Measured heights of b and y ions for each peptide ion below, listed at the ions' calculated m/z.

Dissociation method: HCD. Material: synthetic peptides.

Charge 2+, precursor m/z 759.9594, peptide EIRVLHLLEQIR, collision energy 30
175.119 29 y(1)
399.235 18 b(3)
416.262 7 y(3)
616.362 8 b(10)^2
695.438 100 y(11)^2
771.472 5 y(6)
908.531 8 y(7)
1103.657 6 b(9)
1120.684 5 y(9)

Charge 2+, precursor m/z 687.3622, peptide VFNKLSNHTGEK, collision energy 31
147.113 14 y(1)
247.144 44 b(2)
276.155 4 y(2)
333.177 26 y(3)
361.187 19 b(3)
434.225 28 y(4)
489.282 13 b(4)
507.272 23 y(9)^2
564.294 68 y(10)^2
571.283 18 y(5)
602.366 29 b(5)
614.309 20 b(11)^2
637.828 55 y(11)^2
685.326 23 y(6)
689.398 8 b(6)
772.358 87 y(7)
803.441 3 b(7)
885.442 100 y(8)
940.500 11 b(8)
1013.537 31 y(9)
1041.548 7 b(9)
1098.569 3 b(10)
1127.580 37 y(10)
1227.612 6 b(11)

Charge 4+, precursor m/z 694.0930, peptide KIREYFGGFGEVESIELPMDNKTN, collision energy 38
133.061 79 y(1)
242.186 23 b(2)
362.203 12 y(3)
410.187 52 y(7)^2
476.246 16 y(4)
476.256 16 b(8)^2
578.301 12 b(10)^2
591.273 19 y(5)
642.822 100 b(11)^2
692.356 41 b(12)^2
722.314 13 y(6)
756.878 30 b(13)^2
800.394 32 b(14)^2
819.367 50 y(7)
837.462 19 b(6)
921.457 11 b(16)^2
951.505 15 b(8)
1098.573 15 b(9)
1284.637 18 b(11)